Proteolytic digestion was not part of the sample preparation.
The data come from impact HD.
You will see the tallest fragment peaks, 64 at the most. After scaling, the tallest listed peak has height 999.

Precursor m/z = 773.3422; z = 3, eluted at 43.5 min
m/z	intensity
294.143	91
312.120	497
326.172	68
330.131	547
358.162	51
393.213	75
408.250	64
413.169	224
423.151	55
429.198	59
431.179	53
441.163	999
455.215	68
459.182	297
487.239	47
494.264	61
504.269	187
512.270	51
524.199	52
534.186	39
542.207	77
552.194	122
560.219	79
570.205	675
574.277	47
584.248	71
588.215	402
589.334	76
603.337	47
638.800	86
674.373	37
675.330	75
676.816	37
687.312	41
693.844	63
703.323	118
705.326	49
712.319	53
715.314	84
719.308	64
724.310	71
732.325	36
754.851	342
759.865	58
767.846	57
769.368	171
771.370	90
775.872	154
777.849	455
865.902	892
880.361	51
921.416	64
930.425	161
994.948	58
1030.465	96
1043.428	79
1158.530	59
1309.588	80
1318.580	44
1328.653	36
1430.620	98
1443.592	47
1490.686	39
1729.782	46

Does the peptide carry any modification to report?
Nope.

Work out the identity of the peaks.
mz,ion
504.269,y4
603.337,y5
674.373,y6
574.277,y10^2
638.800,y11^2
703.323,y12^2
759.865,y13^2
865.902,y15^2
930.425,y16^2
994.948,y17^2
1030.465,y18^2
687.312,y18^3
330.131,b3
588.215,b5
358.162,y3-H2O
487.239,y4-NH3
921.416,y16-H2O^2
312.120,b3-H2O
441.163,b4-H2O
570.205,b5-H2O
560.219,a5
326.172,internal PDL
455.215,internal EPDL

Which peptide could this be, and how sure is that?
1. EEAEEPDLEEDDDKAVKDEL (very strong, 99%)